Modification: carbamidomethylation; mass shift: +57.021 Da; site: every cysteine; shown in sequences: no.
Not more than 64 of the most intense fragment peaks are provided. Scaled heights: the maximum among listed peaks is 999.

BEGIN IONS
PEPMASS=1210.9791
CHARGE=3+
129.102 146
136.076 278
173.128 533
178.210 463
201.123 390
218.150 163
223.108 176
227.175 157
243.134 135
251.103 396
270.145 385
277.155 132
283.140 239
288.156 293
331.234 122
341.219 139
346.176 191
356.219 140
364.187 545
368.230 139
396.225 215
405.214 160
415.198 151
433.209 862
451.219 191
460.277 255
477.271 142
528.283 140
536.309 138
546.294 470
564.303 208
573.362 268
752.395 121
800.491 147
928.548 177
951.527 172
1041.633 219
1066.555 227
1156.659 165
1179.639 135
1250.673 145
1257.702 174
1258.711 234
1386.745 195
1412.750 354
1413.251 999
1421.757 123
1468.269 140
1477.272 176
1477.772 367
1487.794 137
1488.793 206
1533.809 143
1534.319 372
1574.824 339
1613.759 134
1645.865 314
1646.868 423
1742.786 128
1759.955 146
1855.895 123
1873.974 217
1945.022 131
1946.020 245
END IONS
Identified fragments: y26++ 13C at 1413.25 | b4-H2O at 433.21 | int. ISY at 364.19 | a2 at 173.13 | b5-H2O at 546.29 | y15 13C at 1646.87 | int. SY at 251.10 | b2 at 201.12 | b3-H2O at 270.15 | y28++ 13C at 1534.32 | y27++ 13C at 1477.77 | y26++ at 1412.75 | y14 at 1574.82 | y15 at 1645.87 | b3 at 288.16 | imm(Y) at 136.08 | y5 at 573.36 | y4 at 460.28 | y18 13C at 1946.02 | int. PAN at 283.14 | y11 13C at 1258.71 | y9 at 1041.63 | y17 at 1873.97 | int. PANI at 396.23 | b5 at 564.30 | y13 13C at 1488.79 | y12 at 1386.75 | int. ISY-H2O at 346.18 | b4 at 451.22 | y8 at 928.55 | int. SY-CO at 223.11 | y27++ at 1477.27 | y11 at 1257.70 | y10 at 1156.66 | y2 at 218.15 | int. LI at 227.18 | y7 at 800.49 | y1-H2O at 129.10 | y28++ at 1533.81 | int. ISYL at 477.27 | y27-H2O++ at 1468.27 | int. LIE at 356.22 | int. NIL at 341.22 | a5 at 536.31 | y13 at 1487.79 | int. IE at 243.13 | int. YL at 277.16 | y18 at 1945.02 | y3 at 331.23
Leading candidate: SISYLIEPANILNEKADIASTETDIQNIIELAK at M+1, probability 0.70; SISYLIEPANILN(+0.98)EKADIASTETDIQNIIELAK, probability 0.10; SISYLIEPAN(+0.98)ILNEKADIASTETDIQNIIELAK, probability 0.05

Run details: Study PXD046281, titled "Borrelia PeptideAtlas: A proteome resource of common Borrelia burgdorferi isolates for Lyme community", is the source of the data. The sample is from Borreliella burgdorferi.